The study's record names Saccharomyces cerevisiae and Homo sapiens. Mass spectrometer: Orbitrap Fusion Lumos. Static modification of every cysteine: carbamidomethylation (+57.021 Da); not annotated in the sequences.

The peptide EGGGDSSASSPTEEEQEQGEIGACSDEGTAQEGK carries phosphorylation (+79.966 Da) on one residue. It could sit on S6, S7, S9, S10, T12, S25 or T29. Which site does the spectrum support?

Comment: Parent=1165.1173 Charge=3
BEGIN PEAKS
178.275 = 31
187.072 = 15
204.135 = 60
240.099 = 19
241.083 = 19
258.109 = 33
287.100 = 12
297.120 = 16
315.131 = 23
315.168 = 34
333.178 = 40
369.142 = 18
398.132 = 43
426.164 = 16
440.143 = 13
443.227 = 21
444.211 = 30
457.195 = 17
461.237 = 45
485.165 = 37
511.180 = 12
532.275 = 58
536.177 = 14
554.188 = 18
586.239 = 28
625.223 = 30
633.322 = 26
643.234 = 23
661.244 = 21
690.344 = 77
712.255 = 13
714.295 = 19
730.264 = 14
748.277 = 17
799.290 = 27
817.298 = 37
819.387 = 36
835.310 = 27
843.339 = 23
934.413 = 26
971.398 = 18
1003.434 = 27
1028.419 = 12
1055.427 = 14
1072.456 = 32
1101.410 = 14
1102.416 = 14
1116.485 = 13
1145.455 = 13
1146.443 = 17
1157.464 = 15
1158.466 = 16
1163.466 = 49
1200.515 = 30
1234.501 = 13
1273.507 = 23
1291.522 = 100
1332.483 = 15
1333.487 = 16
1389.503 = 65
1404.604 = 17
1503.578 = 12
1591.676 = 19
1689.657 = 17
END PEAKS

The modification must be on S25, not on T29, to fit y6 at 633.322, y7 at 690.344 and y8 at 819.387. Ion evidence (y10 at 1101.410, y12 at 1332.483 and y13 at 1389.503) fits S25, not T12. Judged by b10 at 835.310, y12 at 1332.483 and y13 at 1389.503, the fit is to S25 and not to S10. site: S25 | peptide: EGGGDSSASSPTEEEQEQGEIGACS(ph)DEGTAQEGK.

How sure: almost certain
Marked peaks: b2 = 187.07, y2 = 204.14, int EQ-H2O = 240.10, int EQ = 258.11, int GGGD = 287.10, int EQG-H2O = 297.12, int EQG = 315.13, y3-H2O = 315.17, y3 = 333.18, b5-H2O = 398.13, y4-H2O = 443.23, y4-NH3 = 444.21, int PTEE = 457.20, y4 = 461.24, b6-H2O = 485.17, y5 = 532.28, int PTEEE = 586.24, y6 = 633.32, b8-H2O = 643.23, b8 = 661.24, y7 = 690.34, int PTEEEQ = 714.30, b9-H2O = 730.26, b9 = 748.28, b10-H2O = 817.30, y8 = 819.39, b10 = 835.31, y9 = 934.41, y10-H3PO4 = 1003.43, y10 = 1101.41, y10 isotope = 1102.42, y11-H3PO4 = 1163.47, y12-H3PO4 = 1234.50, y12 = 1332.48, y12 isotope = 1333.49, y13 = 1389.50, y14-H3PO4 = 1404.60